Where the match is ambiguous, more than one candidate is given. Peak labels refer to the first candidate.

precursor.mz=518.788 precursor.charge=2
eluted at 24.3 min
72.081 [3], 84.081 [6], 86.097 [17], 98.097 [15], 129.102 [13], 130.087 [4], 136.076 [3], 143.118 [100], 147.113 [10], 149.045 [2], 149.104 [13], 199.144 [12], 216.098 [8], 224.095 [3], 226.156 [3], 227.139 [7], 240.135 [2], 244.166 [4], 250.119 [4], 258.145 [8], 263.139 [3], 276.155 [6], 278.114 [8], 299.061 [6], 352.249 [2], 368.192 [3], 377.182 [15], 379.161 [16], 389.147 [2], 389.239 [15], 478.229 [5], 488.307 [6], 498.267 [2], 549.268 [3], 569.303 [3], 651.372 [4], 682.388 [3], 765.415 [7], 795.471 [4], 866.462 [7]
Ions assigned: y1 +K (147.113), y2 +E (276.155), y3 +I (389.239), y4 +V (488.307), y5 +Y (651.372), y6 +N (765.415), y7 +T (866.462), b4 (549.268), y1-18 (129.102), y1-17 (130.087), y2-18 (258.145), b3-18 (368.192), a1 (143.118), a2 (244.166), internal TN (216.098), internal NY-28 (250.119), internal YV (263.139), internal NY (278.114), internal NYV (377.182), internal TNY (379.161), internal TNYV (478.229), immonium V (72.081), immonium K-17 (84.081), immonium L/I (86.097), immonium Y (136.076)
Possible identities:
#1 [Carbamidomethyl]-ITNYVIEK 45%
#2 [Carbamidomethyl]-ITNYVLEK 45%
Measured neutral mass: 1035.561 Da

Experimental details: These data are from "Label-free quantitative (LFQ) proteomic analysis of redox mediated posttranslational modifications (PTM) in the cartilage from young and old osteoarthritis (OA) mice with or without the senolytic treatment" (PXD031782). Sample organism: Mus musculus. Experimental condition: strain: C57BL/6; material: knee joint cartilage; health: osteoarthritis (anterior cruciate ligament transection). The peptides result from digestion with trypsin. Instrument used: Q Exactive HF.